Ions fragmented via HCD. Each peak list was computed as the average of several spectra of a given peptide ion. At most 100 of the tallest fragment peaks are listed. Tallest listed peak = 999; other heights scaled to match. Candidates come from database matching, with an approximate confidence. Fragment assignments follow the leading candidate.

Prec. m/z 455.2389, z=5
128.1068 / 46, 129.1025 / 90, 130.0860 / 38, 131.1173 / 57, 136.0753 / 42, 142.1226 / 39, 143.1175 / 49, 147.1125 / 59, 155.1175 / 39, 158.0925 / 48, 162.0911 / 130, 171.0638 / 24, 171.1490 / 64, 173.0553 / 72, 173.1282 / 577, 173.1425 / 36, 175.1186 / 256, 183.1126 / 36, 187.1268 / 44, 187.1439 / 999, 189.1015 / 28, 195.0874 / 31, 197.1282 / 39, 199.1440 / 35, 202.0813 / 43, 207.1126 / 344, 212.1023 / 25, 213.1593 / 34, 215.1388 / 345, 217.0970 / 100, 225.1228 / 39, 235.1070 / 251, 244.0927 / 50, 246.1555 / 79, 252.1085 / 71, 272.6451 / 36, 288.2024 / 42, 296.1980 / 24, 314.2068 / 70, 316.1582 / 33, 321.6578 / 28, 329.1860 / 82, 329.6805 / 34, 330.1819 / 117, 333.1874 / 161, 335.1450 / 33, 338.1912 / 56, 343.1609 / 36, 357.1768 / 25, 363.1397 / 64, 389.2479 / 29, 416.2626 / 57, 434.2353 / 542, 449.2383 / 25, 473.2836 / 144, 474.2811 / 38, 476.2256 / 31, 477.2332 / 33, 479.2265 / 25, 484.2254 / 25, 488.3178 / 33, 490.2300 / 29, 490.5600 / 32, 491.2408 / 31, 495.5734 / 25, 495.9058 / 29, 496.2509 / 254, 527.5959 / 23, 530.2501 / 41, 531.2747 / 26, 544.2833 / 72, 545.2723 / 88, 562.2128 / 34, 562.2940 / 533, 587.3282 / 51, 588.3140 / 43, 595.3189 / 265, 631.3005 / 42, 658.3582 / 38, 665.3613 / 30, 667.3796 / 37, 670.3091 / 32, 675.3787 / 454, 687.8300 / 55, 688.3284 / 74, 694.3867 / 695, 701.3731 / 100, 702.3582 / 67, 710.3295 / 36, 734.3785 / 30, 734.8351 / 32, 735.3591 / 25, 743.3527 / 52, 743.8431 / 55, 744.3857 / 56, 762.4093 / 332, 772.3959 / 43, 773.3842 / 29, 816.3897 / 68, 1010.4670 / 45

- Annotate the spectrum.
  158.0925 (y1-NH3), 175.1186 (y1), 202.0813 (b2), 246.1555 (y2), 329.1860 (b6^2+), 416.2626 (y4), 473.2836 (y5), 474.2811 (y5 iso1), 477.2332 (y9^2+), 562.2940 (y11^2+), 587.3282 (y6), 687.8300 (y14^2+), 688.3284 (y14^2+ iso1), 701.3731 (y7), 743.3527 (y15-NH3^2+), 743.8431 (y15-NH3^2+ iso1), 816.3897 (y8), 1010.4670 (y10)

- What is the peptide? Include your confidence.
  {"NSVRLSIQGGHLGHDNNGGIAR": "very strong"}

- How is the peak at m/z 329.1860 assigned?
  The peak at m/z 329.1860 is the ion b6^2+, which here means the first 6 residues (NSVRLS), charge 2+.

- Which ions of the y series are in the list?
  y1, y2, y4, y5, y6, y7, y8, y9, y10, y11 and y14.

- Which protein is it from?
  Antigen 43 (flu, P39180), residues 742 to 763.

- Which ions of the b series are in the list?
  b2 and b6.